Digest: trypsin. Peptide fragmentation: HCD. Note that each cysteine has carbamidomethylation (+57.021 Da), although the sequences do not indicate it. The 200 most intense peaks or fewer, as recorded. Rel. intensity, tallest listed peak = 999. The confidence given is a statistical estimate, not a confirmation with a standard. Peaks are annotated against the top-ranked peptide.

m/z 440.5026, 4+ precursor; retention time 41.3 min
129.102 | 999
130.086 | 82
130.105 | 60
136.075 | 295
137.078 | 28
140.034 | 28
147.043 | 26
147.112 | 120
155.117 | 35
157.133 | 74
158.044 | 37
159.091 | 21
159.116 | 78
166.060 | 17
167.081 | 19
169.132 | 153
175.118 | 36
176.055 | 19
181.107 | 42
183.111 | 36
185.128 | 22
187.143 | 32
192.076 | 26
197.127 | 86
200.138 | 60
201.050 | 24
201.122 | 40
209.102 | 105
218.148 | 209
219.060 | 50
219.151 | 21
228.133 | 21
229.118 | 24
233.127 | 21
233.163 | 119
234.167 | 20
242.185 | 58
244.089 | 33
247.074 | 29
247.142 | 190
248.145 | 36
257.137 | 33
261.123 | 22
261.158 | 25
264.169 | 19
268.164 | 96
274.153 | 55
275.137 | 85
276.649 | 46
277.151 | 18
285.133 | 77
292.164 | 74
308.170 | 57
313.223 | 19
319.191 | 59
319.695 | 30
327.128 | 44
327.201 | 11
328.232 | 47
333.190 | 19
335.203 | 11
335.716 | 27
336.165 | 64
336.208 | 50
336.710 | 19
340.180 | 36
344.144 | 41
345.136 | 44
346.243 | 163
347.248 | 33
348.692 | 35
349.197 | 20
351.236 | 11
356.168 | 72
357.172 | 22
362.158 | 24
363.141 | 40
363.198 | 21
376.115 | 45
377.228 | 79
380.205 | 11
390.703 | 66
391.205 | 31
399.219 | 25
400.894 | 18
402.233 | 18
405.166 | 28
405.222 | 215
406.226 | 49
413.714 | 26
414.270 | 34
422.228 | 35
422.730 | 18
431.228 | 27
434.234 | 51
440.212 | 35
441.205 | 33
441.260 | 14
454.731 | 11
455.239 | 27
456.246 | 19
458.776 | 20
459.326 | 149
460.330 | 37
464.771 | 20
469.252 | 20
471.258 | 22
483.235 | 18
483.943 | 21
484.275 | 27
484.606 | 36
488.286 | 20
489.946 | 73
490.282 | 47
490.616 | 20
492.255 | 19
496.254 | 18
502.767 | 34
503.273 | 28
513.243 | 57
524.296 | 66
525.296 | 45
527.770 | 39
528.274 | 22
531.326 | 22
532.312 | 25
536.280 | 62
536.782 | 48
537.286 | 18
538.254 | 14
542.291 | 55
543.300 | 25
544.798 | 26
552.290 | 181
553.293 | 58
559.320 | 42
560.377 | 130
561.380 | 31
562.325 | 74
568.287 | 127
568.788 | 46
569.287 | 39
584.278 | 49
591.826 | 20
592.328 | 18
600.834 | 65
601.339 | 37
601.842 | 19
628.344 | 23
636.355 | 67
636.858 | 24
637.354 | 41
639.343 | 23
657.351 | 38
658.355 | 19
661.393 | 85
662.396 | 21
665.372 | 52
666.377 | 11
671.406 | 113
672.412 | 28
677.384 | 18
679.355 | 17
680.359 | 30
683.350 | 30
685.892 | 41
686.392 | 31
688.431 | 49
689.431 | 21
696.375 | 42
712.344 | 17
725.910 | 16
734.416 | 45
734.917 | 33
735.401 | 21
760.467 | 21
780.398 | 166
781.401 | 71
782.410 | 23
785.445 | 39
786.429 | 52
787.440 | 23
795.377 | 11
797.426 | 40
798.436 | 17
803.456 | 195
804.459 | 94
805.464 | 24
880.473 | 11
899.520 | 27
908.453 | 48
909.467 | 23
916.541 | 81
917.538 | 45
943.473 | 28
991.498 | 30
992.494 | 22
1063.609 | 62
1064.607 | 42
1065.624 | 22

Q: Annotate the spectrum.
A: 147.112 -> y1, 218.148 -> y2, 346.243 -> y3, 459.326 -> y4, 560.377 -> y5, 688.431 -> y6, 803.456 -> y7, 402.233 -> y7^2, 916.541 -> y8, 458.776 -> y8^2, 1063.609 -> y9, 532.312 -> y9^2, 600.834 -> y10^2, 400.894 -> y10^3, 636.355 -> y11^2, 685.892 -> y12^2, 734.416 -> y13^2, 489.946 -> y13^3, 292.164 -> b2, 488.286 -> b4, 559.320 -> b5, 696.375 -> b6, 348.692 -> b6^2, 422.228 -> b7^2, 536.280 -> b9^2, 129.102 -> y1-H2O, 130.086 -> y1-NH3, 200.138 -> y2-H2O, 201.122 -> y2-NH3, 328.232 -> y3-H2O, 671.406 -> y6-NH3, 335.716 -> y6-H2O^2, 336.208 -> y6-NH3^2, 785.445 -> y7-H2O, 786.429 -> y7-NH3, 899.520 -> y8-NH3, 591.826 -> y10-H2O^2, 274.153 -> b2-H2O, 275.137 -> b2-NH3, 471.258 -> b4-NH3, 542.291 -> b5-NH3, 679.355 -> b6-NH3, 340.180 -> b6-NH3^2, 413.714 -> b7-NH3^2, 527.770 -> b9-NH3^2, 264.169 -> a2, 531.326 -> a5, 268.164 -> PVA internal, 308.170 -> VAH internal, 313.223 -> LKA internal, 327.128 -> DQT-H2O internal, 345.136 -> DQT internal, 356.168 -> AHF internal, 357.172 -> IDQ internal, 405.222 -> PVAH internal, 414.270 -> TLKA internal, 431.228 -> YPVA internal, 455.239 -> VAHF internal, 469.252 -> AHFI internal, 513.243 -> HFID internal, 552.290 -> PVAHF internal, 665.372 -> PVAHFI internal, 136.075 -> Imm-Y, 130.105 -> y1-H2O isotope, 137.078 -> Imm-Y isotope, 219.151 -> y2 isotope, 336.710 -> y6-NH3^2 isotope, 347.248 -> y3 isotope, 349.197 -> b6^2 isotope, 406.226 -> PVAH internal isotope, 422.730 -> b7^2 isotope, 460.330 -> y4 isotope, 490.282 -> y13^3 isotope, 490.616 -> y13^3 2nd isotope, 528.274 -> b9-NH3^2 isotope, 536.782 -> b9^2 isotope, 537.286 -> b9^2 2nd isotope, 553.293 -> PVAHF internal isotope, 561.380 -> y5 isotope, 592.328 -> y10-H2O^2 isotope, 601.339 -> y10^2 isotope, 601.842 -> y10^2 2nd isotope, 636.858 -> y11^2 isotope, 666.377 -> PVAHFI internal isotope, 672.412 -> y6-NH3 isotope, 686.392 -> y12^2 isotope, 689.431 -> y6 isotope, 734.917 -> y13^2 isotope, 804.459 -> y7 isotope, 805.464 -> y7 2nd isotope, 917.538 -> y8 isotope, 1064.607 -> y9 isotope

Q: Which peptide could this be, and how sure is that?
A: KYPVAHFIDQTLKAK [high, 99%]